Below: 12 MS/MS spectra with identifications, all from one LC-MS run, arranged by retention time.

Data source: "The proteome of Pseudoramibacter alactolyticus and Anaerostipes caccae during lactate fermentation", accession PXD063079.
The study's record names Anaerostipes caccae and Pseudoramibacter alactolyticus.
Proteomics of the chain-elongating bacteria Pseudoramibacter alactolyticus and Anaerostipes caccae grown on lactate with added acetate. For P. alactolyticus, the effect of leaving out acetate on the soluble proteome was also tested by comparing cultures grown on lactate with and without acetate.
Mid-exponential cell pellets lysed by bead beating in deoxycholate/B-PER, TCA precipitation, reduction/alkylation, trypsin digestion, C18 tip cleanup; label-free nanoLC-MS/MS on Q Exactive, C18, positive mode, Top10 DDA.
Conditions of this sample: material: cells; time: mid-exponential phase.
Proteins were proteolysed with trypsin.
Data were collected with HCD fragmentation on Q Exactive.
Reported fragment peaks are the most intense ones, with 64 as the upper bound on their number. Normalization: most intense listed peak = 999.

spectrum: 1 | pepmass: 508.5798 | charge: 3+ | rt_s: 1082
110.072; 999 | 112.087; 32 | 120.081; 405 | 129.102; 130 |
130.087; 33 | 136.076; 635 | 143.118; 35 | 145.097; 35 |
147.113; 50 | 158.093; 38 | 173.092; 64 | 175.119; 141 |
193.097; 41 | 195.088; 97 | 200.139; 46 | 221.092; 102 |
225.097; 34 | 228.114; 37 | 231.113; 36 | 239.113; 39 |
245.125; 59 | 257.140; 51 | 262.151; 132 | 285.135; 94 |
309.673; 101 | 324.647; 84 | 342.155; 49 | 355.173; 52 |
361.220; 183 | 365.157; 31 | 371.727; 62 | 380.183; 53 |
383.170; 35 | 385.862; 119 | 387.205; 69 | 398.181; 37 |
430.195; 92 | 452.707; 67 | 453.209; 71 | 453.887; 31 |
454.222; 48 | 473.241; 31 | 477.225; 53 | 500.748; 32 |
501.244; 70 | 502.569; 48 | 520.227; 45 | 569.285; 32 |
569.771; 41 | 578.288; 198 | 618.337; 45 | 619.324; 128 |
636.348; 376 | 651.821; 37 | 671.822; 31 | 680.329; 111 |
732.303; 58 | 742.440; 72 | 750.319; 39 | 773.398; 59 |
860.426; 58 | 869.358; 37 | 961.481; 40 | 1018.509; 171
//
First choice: YGFHGTSHQFVSR as its M+1 isotope (99%)
PTMs: none
Theoretical neutral mass: 1521.7113 Da
From protein: Acetate kinase (ackA, B0M9X0)
Fragment ions:
110.072 → Imm-H
136.076 → Imm-Y
120.081 → Imm-F
636.348 → y5
578.288 → y10++
361.220 → y3
1018.509 → y9
175.119 → y1
262.151 → y2
619.324 → y5-NH3
385.862 → y10+++
680.329 → y12++
221.092 → b2
309.673 → y5-H2O++
195.088 → HG internal
285.135 → FH internal
501.244 → y9-NH3++
387.205 → y6++
245.125 → y2-NH3
773.398 → y6
732.303 → b7-H2O
860.426 → y7
257.140 → FH-CO internal
342.155 → GFH internal
502.569 → precursor-NH3+++
454.222 → y12+++ 13C
618.337 → y5-H2O
193.097 → a2
569.771 → y10-NH3++
961.481 → y8
750.319 → b7
158.093 → y1-NH3
869.358 → b8-H2O
651.821 → y11++
225.097 → SH internal
569.285 → y10-H2O++
112.087 → Imm-R-NH3
500.748 → y9-H2O++
453.887 → y12+++
671.822 → y12-NH3++

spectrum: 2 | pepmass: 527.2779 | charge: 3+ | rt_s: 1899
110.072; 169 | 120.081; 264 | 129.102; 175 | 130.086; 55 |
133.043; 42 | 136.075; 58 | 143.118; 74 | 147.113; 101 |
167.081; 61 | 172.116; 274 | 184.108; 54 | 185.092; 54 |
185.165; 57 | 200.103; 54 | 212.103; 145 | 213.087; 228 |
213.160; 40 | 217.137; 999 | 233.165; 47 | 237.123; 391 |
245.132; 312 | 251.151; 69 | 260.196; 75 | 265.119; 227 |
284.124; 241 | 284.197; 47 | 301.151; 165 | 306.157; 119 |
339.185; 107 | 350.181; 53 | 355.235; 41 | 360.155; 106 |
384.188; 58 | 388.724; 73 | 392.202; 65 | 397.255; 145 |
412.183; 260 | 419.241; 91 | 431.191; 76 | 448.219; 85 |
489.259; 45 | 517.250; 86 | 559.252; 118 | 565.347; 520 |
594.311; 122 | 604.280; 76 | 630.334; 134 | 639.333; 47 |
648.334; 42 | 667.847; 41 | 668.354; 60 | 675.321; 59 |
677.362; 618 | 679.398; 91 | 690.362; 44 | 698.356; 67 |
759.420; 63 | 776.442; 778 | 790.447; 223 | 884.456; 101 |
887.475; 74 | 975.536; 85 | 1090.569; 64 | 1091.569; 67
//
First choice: MIFPDAQPNPAHLK as its M+1 isotope (99%)
PTMs: none
Theoretical neutral mass: 1577.8024 Da
From protein: NAD-dependent protein deacetylase (cobB, B0MBI7)
Fragment ions:
217.137 → a2
776.442 → y7
565.347 → y5
245.132 → b2
120.081 → Imm-F
412.183 → PDAQ internal
284.124 → PDA internal
213.087 → PD internal
129.102 → y1-H2O
110.072 → Imm-H
397.255 → y3
212.103 → PN internal
630.334 → PNPAHL internal
594.311 → y11++
306.157 → PAH internal
360.155 → FPD internal
147.113 → y1
419.241 → PAHL internal
517.250 → PNPAH internal
975.536 → y9
431.191 → FPDA internal
604.280 → b5
260.196 → y2
887.475 → y8-NH3
388.724 → y7++
251.151 → HL internal
1091.569 → y10 13C
392.202 → b3
1090.569 → y10
759.420 → y7-NH3
668.354 → y12++ 13C
675.321 → b6
130.086 → y1-NH3
184.108 → PN-CO internal
200.103 → AQ internal
185.092 → PD-CO internal
489.259 → b4
667.847 → y12++

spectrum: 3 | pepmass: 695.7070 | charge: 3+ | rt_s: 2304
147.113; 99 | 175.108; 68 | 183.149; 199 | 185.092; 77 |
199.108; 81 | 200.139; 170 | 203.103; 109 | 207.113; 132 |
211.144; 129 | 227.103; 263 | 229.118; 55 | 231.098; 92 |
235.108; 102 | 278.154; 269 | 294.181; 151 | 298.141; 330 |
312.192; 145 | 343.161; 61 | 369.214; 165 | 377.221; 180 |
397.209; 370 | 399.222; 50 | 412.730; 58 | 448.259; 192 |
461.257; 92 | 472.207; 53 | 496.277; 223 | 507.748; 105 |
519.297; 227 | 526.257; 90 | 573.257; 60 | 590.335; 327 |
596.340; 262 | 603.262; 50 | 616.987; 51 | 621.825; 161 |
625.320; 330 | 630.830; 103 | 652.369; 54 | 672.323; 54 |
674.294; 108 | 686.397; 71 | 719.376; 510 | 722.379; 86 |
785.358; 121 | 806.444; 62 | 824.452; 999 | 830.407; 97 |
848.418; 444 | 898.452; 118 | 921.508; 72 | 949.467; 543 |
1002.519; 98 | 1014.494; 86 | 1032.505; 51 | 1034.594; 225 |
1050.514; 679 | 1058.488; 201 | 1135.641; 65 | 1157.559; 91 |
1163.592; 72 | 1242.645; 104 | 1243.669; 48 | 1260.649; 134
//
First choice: AKPEAVVEPLTTEEAAAVMK as its M+1 isotope (99%)
PTMs: none
Theoretical neutral mass: 2083.0871 Da
From protein: Glycolate oxidase, subunit GlcD (ANACAC_01345, B0MCQ3)
Fragment ions:
824.452 → b8
1050.514 → y10
949.467 → y9
719.376 → y7
848.418 → y8
397.209 → PEAV internal
298.141 → PEA internal
625.320 → PEAVVE internal
590.335 → y6
278.154 → y2
227.103 → PE internal
596.340 → b6
519.297 → y5
1034.594 → b10
496.277 → PEAVV internal
183.149 → PL-CO internal
448.259 → y4
377.221 → y3
200.139 → b2
621.825 → y12-H2O++
294.181 → PLT-H2O internal
312.192 → PLT internal
1260.649 → y12
211.144 → PL internal
203.103 → TT internal
1242.645 → y12-H2O
630.830 → y12++
147.113 → y1
830.407 → y8-H2O
231.098 → TE internal
461.257 → b9++
199.108 → PE-CO internal
185.092 → TT-H2O internal
1163.592 → y11
921.508 → b9
175.108 → TT-CO internal
1135.641 → b11
806.444 → b8-H2O
343.161 → EAAA internal
412.730 → b8++
229.118 → VE internal
1032.505 → y10-H2O
399.222 → EAVV internal

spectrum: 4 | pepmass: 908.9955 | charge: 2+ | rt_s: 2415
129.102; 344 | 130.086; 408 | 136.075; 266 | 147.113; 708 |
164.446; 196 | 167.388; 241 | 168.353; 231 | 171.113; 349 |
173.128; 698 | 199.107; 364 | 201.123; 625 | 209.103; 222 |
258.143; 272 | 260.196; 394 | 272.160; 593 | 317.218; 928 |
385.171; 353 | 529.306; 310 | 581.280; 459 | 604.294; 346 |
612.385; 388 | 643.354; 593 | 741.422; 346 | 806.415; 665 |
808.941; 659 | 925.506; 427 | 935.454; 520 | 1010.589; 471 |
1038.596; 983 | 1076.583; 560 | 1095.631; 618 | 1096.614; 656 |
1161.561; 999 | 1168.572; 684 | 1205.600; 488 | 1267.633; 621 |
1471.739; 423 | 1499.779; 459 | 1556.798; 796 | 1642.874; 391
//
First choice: TVAALREPSLGPC[Carbamidomethyl]FGIK as its M+1 isotope (99%)
PTMs: carbamidomethylation on C13
Theoretical neutral mass: 1814.9713 Da
From protein: Formate--tetrahydrofolate ligase (fhs, B0MJ48)
Fragment ions:
1038.596 → b10
317.218 → y3
1556.798 → b15
147.113 → y1
173.128 → a2
201.123 → b2
1095.631 → b11
272.160 → b3
1499.779 → b14
925.506 → b9
130.086 → y1-NH3
260.196 → y2
612.385 → b6
171.113 → VA internal
741.422 → b7
129.102 → y1-H2O
258.143 → SLG internal

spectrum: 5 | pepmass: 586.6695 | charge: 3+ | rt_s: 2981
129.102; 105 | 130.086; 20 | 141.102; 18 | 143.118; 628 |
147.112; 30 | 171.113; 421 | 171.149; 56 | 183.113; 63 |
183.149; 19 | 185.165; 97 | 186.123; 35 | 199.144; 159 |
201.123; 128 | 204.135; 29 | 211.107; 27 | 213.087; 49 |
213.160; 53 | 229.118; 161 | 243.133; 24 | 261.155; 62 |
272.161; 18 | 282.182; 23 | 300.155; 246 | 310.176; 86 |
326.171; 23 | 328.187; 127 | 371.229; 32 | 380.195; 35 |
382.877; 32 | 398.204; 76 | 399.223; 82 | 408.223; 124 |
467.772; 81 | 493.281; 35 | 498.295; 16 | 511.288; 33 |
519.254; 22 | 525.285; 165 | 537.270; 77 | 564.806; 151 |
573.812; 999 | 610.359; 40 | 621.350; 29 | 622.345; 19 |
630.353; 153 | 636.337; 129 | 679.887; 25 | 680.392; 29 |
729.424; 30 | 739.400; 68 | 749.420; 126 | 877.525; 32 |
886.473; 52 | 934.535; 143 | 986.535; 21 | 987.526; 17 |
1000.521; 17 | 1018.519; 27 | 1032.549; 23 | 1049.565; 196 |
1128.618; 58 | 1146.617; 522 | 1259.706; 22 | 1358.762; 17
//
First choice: GLEVVLPN[Deamidated]GKIVEFGGK as its M+1 isotope (90%)
PTMs: deamidation on N8
Theoretical neutral mass: 1755.9771 Da
From protein: Glycolate oxidase, subunit GlcD (ANACAC_01353, B0MCR1)
Fragment ions:
573.812 → y11++
143.118 → a2
1146.617 → y11
171.113 → b2
300.155 → b3
1049.565 → y10
525.285 → y10++
229.118 → EV internal
199.144 → VV internal
630.353 → y12++
564.806 → y11-H2O++
934.535 → y9
636.337 → y6
201.123 → EV-CO internal
328.187 → EVV internal
749.420 → y7
408.223 → y4
129.102 → y1-H2O
185.165 → VL-CO internal
310.176 → EVV-H2O internal
399.223 → b4
467.772 → y9++
537.270 → y5
398.204 → PN[Deamidated]GK internal
261.155 → y3
171.149 → VV-CO internal
213.160 → VL internal
213.087 → PN[Deamidated] internal
610.359 → PN[Deamidated]GKIV internal
186.123 → y2-H2O
511.288 → PN[Deamidated]GKI internal
371.229 → a4
147.112 → y1
729.424 → y14++
680.392 → y13++ 13C
204.135 → y2
621.350 → y12-H2O++
211.107 → EV-H2O internal
679.887 → y13++
243.133 → LE internal
326.171 → LPN[Deamidated] internal
1259.706 → y12
519.254 → y5-H2O
130.086 → y1-NH3
272.161 → a3
1358.762 → y13
498.295 → b5

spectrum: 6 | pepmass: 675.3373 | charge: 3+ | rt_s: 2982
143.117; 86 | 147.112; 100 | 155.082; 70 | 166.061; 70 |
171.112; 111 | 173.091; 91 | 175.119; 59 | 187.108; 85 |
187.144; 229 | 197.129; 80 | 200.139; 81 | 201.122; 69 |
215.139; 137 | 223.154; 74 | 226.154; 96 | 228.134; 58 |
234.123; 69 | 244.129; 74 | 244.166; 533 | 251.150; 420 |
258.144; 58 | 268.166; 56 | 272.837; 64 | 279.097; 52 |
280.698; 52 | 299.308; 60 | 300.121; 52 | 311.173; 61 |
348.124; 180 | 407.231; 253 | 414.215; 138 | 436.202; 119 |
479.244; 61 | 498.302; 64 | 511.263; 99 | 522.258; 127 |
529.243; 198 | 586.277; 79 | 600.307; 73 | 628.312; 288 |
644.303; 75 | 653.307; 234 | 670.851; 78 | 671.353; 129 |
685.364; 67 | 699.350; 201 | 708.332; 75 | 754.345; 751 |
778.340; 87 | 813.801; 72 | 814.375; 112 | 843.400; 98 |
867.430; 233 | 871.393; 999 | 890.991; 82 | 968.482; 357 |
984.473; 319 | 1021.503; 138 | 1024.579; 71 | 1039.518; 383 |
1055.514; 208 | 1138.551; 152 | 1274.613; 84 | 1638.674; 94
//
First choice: LHYDVADGIATITMDYPK as its M+1 isotope (99%)
PTMs: none
Theoretical neutral mass: 2021.9768 Da
From protein: Enoyl-CoA hydratase/isomerase family protein (ANACAC_03474, B0MIL9)
Fragment ions:
871.393 → b8
754.345 → y6
244.166 → y2
251.150 → b2
1039.518 → y9
968.482 → y8
984.473 → b9
628.312 → b5
407.231 → y3
653.307 → y5
867.430 → y7
187.144 → TI-CO internal
1055.514 → b10
699.350 → b6
529.243 → b4
348.124 → TMD internal
1138.551 → b11-H2O
1021.503 → y9-H2O
414.215 → b3
215.139 → TI internal
671.353 → a6
522.258 → y4
436.202 → b8++
814.375 → b7
171.112 → VA internal
147.112 → y1
511.263 → y9-H2O++
843.400 → a8
226.154 → y2-H2O
173.091 → AT internal
143.117 → VA-CO internal
197.129 → TI-H2O internal
223.154 → a2
155.082 → AT-H2O internal
279.097 → YD internal

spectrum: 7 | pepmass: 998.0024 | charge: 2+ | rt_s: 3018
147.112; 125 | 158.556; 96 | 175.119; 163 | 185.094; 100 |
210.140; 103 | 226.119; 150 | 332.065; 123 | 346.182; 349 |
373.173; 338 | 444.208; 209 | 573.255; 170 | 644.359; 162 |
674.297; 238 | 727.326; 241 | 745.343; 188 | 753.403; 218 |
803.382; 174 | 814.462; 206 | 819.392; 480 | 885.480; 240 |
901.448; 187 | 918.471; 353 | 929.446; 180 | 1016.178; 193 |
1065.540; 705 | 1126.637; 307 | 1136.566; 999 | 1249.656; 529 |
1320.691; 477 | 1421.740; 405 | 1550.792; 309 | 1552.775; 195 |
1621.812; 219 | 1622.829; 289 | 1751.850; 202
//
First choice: DKEAETALAFVSLASDGNR as its M+1 isotope (99%)
PTMs: none
Theoretical neutral mass: 1992.9752 Da
From protein: Kinase, PfkB family (ANACAC_00494, B0MAB9)
Fragment ions:
1136.566 → y11
1065.540 → y10
1249.656 → y12
819.392 → y8
1320.691 → y13
1421.740 → y14
918.471 → y9
346.182 → y3
373.173 → b3
1550.792 → y15
1622.829 → y16 13C
727.326 → b7-H2O
674.297 → b6
1621.812 → y16
444.208 → b4
745.343 → b7
901.448 → y9-NH3
929.446 → b9
573.255 → b5
175.119 → y1
226.119 → b2-H2O

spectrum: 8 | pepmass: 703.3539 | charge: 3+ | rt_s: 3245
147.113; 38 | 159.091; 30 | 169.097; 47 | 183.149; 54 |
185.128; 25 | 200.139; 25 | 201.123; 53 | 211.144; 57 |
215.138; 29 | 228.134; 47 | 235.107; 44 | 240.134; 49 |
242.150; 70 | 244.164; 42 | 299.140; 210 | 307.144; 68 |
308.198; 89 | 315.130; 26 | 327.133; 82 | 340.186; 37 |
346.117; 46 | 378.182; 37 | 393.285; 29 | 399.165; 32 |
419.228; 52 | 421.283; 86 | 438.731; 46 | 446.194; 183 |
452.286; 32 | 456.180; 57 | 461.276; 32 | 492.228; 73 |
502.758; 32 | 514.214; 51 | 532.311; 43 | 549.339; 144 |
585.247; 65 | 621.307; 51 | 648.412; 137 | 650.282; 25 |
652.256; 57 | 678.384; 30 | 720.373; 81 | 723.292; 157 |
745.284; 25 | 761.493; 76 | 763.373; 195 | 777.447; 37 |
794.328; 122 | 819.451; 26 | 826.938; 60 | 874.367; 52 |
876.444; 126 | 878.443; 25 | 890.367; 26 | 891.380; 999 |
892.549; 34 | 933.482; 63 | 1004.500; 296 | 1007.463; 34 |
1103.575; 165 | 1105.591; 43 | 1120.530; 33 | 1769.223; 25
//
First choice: YYEPPLLQVIPAAC[Carbamidomethyl]NAC[Carbamidomethyl]K as its M+1 isotope (99%)
PTMs: carbamidomethylation on C14 and carbamidomethylation on C17
Theoretical neutral mass: 2106.0278 Da
From protein: 4Fe-4S binding domain protein (ANACAC_03651, B0MJ46)
Fragment ions:
891.380 → y8
1004.500 → b8
299.140 → a2
763.373 → b6
446.194 → y8++
1103.575 → b9
723.292 → y6
549.339 → PPLLQ internal
648.412 → PPLLQV internal
876.444 → b7
794.328 → y7
308.198 → PPL internal
421.283 → PPLL internal
327.133 → b2
492.228 → y4
242.150 → LQ internal
307.144 → y2
585.247 → PAAC[Carbamidomethyl]NA internal
211.144 → PL internal
652.256 → y5
456.180 → b3
183.149 → PL-CO internal
240.134 → PAA internal
169.097 → PA internal
228.134 → QV internal
346.117 → AC[Carbamidomethyl]N internal
147.113 → y1
378.182 → y3
452.286 → PLLQ internal
200.139 → QV-CO internal
650.282 → b5

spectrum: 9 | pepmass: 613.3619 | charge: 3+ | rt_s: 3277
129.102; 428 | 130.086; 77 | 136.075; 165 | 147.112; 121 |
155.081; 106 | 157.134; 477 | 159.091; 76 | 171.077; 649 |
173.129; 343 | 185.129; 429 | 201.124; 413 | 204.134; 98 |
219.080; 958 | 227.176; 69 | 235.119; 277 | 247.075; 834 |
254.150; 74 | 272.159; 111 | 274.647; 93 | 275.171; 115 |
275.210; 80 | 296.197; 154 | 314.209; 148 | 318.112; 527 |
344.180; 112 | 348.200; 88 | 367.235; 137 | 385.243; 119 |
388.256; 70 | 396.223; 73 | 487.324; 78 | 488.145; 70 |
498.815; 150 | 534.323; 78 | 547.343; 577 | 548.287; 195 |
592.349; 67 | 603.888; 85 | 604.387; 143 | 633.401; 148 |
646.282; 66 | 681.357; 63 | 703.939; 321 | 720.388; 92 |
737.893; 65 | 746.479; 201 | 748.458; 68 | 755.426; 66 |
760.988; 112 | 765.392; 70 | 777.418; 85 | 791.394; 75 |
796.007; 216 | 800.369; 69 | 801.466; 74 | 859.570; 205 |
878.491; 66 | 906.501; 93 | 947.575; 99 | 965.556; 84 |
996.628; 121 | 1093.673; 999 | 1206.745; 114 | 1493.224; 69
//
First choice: DMALSILPHLLVTSAKK as its M+1 isotope (99%)
PTMs: none
Theoretical neutral mass: 1836.0543 Da
From protein: Threonine synthase (thrC, B0MBY8)
Fragment ions:
1093.673 → y10
219.080 → a2
247.075 → b2
547.343 → y10++
318.112 → b3
157.134 → AL-CO internal
185.129 → AL internal
129.102 → y1-H2O
201.124 → LS internal
173.129 → LS-CO internal
703.939 → y13++
235.119 → PH internal
796.007 → y15++
859.570 → y8
746.479 → y7
296.197 → LSI-H2O internal
498.815 → y9++
314.209 → LSI internal
633.401 → y6
604.387 → y11++ 13C
147.112 → y1
996.628 → y9
385.243 → ALSI internal
1206.745 → y11
272.159 → ALS internal
603.888 → y11++
275.210 → y2
534.323 → y5
130.086 → y1-NH3
254.150 → ALS-H2O internal
227.176 → IL internal

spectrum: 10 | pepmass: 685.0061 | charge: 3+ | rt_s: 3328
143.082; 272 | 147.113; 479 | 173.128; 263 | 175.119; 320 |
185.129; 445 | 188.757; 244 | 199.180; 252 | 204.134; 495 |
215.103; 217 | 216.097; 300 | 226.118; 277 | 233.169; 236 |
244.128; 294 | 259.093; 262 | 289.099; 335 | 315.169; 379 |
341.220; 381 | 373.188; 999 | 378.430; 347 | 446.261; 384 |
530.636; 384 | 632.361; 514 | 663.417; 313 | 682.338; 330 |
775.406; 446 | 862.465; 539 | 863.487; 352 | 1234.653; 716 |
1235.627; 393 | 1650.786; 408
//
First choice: NTVENC[Carbamidomethyl]VPFQMVSVIEGK as its M+2 isotope (90%)
PTMs: carbamidomethylation on C6
Theoretical neutral mass: 2049.9863 Da
From protein: Phosphohexomutase (manA, B0MJ17)
Fragment ions:
373.188 → PFQ internal
1234.653 → y11
862.465 → y8
632.361 → y6
204.134 → y2
147.113 → y1
446.261 → y4
315.169 → b3
216.097 → b2

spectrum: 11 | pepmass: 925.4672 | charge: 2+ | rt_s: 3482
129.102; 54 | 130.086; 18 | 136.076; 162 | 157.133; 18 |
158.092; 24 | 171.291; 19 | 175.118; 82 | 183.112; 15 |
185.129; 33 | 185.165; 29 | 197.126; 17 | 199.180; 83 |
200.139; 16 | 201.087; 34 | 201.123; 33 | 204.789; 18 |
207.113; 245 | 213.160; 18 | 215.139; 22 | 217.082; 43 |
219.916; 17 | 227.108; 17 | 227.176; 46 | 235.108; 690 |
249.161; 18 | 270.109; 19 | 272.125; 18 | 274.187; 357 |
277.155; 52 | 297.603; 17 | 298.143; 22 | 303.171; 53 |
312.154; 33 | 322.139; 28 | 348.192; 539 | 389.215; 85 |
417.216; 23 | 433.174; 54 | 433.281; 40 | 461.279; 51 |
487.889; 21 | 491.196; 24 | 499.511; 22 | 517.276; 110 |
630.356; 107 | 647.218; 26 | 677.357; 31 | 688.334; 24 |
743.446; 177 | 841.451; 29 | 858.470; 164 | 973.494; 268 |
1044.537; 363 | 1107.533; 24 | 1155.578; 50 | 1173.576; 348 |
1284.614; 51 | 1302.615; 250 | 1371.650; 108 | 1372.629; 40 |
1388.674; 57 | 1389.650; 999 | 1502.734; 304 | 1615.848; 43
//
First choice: AYLISEEAN[Deamidated]DLLQDVR (99%)
PTMs: deamidation on N9
Theoretical neutral mass: 1848.9105 Da
From protein: Acyl-CoA dehydrogenase, C-terminal domain protein (ANACAC_01346, B0MCQ4)
Fragment ions:
1389.650 → y12
235.108 → b2
348.192 → b3
1044.537 → y9
274.187 → y2
1173.576 → y10
1502.734 → y13
973.494 → y8
1302.615 → y11
207.113 → a2
743.446 → y6
858.470 → y7
136.076 → Imm-Y
517.276 → y4
1371.650 → y12-H2O
630.356 → y5
389.215 → y3
199.180 → LI-CO internal
175.118 → y1
277.155 → YL internal
461.279 → b4
1284.614 → y11-H2O
1155.578 → y10-H2O
227.176 → LI internal
217.082 → SE internal
1372.629 → y12-NH3
433.281 → a4
201.087 → EA internal
201.123 → IS internal
677.357 → b6
841.451 → y7-NH3
158.092 → y1-NH3
249.161 → YL-CO internal
183.112 → IS-H2O internal

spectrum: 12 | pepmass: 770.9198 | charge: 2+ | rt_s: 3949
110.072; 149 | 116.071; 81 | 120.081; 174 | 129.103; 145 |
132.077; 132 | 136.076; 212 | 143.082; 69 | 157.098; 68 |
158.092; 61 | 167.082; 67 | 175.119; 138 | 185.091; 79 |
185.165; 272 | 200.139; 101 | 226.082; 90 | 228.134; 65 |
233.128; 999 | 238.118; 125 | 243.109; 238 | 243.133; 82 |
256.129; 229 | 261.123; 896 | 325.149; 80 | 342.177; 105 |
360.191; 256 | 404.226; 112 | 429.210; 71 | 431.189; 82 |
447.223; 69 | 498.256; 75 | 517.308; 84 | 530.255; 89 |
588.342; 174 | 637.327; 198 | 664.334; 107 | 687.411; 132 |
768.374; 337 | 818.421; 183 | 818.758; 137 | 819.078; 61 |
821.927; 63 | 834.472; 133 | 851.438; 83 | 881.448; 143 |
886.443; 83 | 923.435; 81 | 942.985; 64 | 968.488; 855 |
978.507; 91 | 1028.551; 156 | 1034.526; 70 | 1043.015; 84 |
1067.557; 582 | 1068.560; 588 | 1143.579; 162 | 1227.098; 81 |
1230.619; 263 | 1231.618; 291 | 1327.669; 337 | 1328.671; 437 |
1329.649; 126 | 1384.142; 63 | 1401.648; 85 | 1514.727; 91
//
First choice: LVPYVSLMSEVFR as its M+1 isotope (99%)
PTMs: none
Theoretical neutral mass: 1538.8167 Da
From protein: Peptidase M16 inactive domain protein (ANACAC_02690, B0MGH7)
Fragment ions:
968.488 → y8
1068.560 → y9 13C
1067.557 → y9
1328.671 → y11 13C
768.374 → y6
1327.669 → y11
1231.618 → y10 13C
185.165 → a2
1230.619 → y10
360.191 → VPY internal
136.076 → Imm-Y
637.327 → y5
120.081 → Imm-F
881.448 → y7
175.119 → y1
404.226 → y3-NH3
664.334 → y11++
447.223 → PYVS internal
158.092 → y1-NH3